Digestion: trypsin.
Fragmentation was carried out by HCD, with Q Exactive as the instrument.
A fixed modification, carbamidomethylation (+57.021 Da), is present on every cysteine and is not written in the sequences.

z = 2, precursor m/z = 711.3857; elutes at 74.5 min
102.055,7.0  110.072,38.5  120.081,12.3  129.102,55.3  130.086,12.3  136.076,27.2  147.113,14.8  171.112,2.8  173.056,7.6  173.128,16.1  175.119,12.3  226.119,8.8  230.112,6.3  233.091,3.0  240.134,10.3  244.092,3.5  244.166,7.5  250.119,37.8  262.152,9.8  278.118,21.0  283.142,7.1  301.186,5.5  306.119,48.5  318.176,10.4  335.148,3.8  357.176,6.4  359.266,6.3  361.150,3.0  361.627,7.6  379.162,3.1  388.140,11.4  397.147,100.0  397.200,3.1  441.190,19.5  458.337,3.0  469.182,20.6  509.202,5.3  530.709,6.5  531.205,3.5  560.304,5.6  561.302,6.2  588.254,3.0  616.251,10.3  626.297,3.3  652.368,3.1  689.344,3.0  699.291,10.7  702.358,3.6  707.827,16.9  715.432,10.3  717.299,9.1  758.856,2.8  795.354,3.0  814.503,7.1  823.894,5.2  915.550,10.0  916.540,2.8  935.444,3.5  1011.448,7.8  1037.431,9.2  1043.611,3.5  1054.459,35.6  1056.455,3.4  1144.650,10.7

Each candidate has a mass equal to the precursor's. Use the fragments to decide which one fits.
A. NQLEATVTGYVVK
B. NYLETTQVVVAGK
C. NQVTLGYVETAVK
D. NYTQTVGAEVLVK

Candidate D, NYTQTVGAEVLVK.

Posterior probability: 99%
Identified fragments:
| m/z | ion |
|---|---|
| 102.055 | E immonium |
| 129.102 | y1-H2O |
| 130.086 | y1-NH3 |
| 136.076 | Y immonium |
| 147.113 | y1 |
| 250.119 | a2 |
| 278.118 | b2 |
| 357.176 | VGAE internal |
| 359.266 | y3 |
| 361.150 | b3-H2O |
| 379.162 | b3 |
| 458.337 | y4 |
| 715.432 | y7 |
| 814.503 | y8 |
| 915.550 | y9 |
| 1043.611 | y10 |
| 1144.650 | y11 |